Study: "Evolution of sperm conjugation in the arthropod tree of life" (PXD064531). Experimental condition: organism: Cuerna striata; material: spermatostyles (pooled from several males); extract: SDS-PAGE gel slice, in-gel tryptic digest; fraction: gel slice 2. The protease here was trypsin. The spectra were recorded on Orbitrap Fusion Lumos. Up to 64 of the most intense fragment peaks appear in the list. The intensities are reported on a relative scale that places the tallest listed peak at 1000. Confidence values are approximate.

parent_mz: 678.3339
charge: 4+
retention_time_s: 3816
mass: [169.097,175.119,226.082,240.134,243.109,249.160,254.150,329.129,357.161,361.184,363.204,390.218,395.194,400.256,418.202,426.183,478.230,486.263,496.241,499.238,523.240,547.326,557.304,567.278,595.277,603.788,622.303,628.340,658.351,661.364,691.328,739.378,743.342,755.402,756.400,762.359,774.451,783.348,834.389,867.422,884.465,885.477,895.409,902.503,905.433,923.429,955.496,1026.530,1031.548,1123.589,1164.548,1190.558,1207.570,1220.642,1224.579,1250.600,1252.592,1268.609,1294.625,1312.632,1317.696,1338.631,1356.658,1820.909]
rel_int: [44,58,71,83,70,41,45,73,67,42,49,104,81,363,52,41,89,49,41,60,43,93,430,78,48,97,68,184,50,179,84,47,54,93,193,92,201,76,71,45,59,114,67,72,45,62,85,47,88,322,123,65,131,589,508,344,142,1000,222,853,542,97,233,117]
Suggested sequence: AAPVC(cam)PPAETAPAC(cam)PPPAAQQAPVGER
How sure: 99%
Molecular formula: C116H184N34O37S2 | Error: +2.3 ppm | Matched intensity: 34% | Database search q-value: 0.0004 | Observed mass: 2709.306 Da | Cleavage: one end was not made by the enzyme | Stretches of unproven order: A1-P3, V4-C5, P6-C14, P23-V24, G25-E26
Ion assignments: y12 1220.642 | y13 1317.696 | y5 557.304 | y11 1123.589 | y7 756.400 | y6 628.340 | y9 955.496 | b3 240.134 | int PPAE 395.194 | int PPAETA 567.278 | int PAC(cam) 329.129 | int PVC(cam)PPA 622.303 | int PVC(cam) 357.161 | b5 499.238 | y8 884.465 | y1 175.119 | int PPPA 363.204 | y10 1026.530 | y8-NH3 867.422 | int PVG 254.150 | y3 361.184 | int PPAET 496.241 | int C(cam)PPA 426.183